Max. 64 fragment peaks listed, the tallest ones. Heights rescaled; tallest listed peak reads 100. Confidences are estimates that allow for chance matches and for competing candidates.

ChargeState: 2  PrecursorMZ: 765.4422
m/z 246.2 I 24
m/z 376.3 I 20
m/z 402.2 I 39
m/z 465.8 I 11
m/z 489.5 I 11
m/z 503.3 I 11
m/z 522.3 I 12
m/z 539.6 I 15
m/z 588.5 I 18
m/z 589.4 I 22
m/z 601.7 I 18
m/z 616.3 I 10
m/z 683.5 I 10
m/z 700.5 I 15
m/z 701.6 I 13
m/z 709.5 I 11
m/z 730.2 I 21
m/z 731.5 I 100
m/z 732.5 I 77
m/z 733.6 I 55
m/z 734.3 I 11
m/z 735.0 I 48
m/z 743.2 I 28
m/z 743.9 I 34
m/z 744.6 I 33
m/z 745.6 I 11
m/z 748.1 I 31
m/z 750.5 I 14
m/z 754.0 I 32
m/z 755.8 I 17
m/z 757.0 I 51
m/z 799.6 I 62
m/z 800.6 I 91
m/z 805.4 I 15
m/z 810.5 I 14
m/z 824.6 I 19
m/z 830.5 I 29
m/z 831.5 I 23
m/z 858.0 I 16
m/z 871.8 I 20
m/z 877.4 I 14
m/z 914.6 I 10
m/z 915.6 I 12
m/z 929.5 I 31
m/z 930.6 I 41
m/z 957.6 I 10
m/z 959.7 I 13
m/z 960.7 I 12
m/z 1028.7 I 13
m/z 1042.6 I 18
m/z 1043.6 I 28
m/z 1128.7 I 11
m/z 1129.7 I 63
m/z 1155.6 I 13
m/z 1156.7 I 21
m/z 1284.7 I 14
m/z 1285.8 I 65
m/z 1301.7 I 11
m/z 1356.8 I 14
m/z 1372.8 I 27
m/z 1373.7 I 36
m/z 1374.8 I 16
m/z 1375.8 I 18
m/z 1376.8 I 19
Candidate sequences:
- [TMT6plex]-GDTLDVVLLEAR	99%
Modified residues: a TMT 6/10/11-plex tag on the N-terminus | Mass error: +2.3 ppm | Protein: Transcription initiation factor TFIID subunit 3 (TAF3, Q5VWG9) | Organism: Homo sapiens | Order not fixed by the main ion series: G1-D2, A11-R12
Fragment annotation: 731.5 is b(5), 799.6 is y(7), 402.2 is b(2), 929.5 is b(7), 830.5 is b(6), 246.2 is y(2), 588.5 is a(4), 1042.6 is b(8), 700.5 is y(6), 1284.7 is b(10), 1155.6 is b(9), 503.3 is b(3), 1128.7 is y(10), 914.6 is y(8), 683.5 is y(6)-NH3, 616.3 is b(4)

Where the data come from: Sample source (organism): Homo sapiens. Sample conditions: run type: fraction series; strain: Jurkat; material: cells; health: T-cell acute lymphoblastic leukemia cell line; time: 4 hours; tmt channels: vehicle (DMSO) x3, ALV1 1 µM, ALV2 1 µM; fraction: 9. The proteins had been digested by trypsin. Instrument and fragmentation method: Orbitrap Fusion Lumos, CID. Fragment m/z values are accurate only to about 0.5.